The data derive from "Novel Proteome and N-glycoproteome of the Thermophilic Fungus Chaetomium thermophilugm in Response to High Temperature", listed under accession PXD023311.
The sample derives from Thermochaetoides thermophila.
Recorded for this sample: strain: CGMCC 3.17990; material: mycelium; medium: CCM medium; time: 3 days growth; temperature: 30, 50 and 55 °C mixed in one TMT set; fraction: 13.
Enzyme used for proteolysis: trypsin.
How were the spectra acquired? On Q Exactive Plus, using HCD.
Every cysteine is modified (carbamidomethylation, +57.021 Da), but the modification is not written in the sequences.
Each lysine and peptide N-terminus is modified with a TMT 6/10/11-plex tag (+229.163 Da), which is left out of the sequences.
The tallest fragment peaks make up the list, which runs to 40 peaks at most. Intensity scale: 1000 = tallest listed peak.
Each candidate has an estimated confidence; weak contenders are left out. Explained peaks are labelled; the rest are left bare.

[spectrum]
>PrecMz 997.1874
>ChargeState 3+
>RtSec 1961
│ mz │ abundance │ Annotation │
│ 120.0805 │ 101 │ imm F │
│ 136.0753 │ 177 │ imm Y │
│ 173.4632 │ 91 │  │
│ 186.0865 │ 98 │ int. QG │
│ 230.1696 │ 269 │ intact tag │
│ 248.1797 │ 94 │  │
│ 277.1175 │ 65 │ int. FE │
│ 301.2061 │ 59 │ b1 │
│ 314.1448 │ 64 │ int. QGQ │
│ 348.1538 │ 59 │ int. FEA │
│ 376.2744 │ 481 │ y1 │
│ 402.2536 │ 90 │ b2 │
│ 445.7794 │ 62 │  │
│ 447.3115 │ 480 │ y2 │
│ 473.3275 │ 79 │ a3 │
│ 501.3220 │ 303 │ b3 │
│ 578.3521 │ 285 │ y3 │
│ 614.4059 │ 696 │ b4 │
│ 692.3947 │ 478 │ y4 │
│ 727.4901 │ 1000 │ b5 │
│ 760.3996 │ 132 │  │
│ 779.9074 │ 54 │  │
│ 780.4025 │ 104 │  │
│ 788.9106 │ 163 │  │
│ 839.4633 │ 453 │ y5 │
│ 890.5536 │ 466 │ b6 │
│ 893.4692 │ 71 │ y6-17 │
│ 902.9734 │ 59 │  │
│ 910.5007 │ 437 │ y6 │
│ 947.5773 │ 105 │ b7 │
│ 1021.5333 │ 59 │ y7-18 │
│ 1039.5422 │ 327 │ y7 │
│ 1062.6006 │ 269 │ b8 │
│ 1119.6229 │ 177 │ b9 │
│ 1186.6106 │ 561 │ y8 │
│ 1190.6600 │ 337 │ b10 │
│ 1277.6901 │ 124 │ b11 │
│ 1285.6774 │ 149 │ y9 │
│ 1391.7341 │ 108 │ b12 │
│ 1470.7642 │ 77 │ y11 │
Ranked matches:
- ATVILYGDGASNQGQVFEAFNMAK | confident
Modified residues: only the fixed ones
Intensity explained: 92%
Backbone bonds with an ion: 22 of 23
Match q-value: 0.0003
Taxon: Chaetomium thermophilum
Order not fixed by the main ion series: G14-Q15